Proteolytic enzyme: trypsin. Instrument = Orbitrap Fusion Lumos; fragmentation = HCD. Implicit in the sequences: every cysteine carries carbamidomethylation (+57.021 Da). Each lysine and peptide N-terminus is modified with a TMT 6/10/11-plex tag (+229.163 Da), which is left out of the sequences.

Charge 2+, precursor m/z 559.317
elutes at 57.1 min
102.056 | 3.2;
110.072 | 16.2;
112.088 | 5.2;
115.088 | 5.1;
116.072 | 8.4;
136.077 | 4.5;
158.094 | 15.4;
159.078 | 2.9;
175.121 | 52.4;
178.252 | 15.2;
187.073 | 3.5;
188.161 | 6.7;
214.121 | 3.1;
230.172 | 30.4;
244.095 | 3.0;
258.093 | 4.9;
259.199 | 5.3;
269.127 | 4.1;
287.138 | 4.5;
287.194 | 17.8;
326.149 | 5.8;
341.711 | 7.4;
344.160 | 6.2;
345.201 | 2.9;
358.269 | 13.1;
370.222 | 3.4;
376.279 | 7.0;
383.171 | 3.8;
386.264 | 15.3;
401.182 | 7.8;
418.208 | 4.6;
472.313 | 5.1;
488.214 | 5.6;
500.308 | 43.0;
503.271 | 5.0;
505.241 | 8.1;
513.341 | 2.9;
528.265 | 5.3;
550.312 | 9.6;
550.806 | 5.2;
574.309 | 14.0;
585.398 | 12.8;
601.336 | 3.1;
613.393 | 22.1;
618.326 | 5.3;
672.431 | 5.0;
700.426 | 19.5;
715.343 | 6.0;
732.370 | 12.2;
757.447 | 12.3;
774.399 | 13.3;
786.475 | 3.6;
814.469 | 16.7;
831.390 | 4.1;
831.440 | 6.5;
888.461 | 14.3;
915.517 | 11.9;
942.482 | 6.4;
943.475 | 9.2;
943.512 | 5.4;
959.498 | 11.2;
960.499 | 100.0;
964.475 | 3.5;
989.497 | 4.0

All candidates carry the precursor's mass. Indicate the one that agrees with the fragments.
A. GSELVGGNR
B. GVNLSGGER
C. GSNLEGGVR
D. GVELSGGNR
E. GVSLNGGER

Candidate B, GVNLSGGER. Matched fragment ions of the b and y series: 5 for A, 14 for B, 4 for C, 6 for D and 10 for E.

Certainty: 99%
Fragment annotation: 102.056 is imm E, 112.088 is imm R-17, 158.094 is y1-17, 159.078 is internal GE-28, 175.121 is y1, 187.073 is internal GE, 214.121 is internal VN, 230.172 is whole tag, 244.095 is internal GGE, 259.199 is a1, 287.138 is y2-17, 287.194 is b1, 344.160 is y3-17, 358.269 is a2, 386.264 is b2, 401.182 is y4-17, 418.208 is y4, 472.313 is a3, 488.214 is y5-17, 500.308 is b3, 505.241 is y5, 550.312 is p-18^2+, 550.806 is p-17^2+, 585.398 is a4, 613.393 is b4, 618.326 is y6, 672.431 is a5, 700.426 is b5, 715.343 is y7-17, 732.370 is y7, 757.447 is b6, 786.475 is a7, 814.469 is b7, 831.440 is y8, 915.517 is a8, 943.512 is b8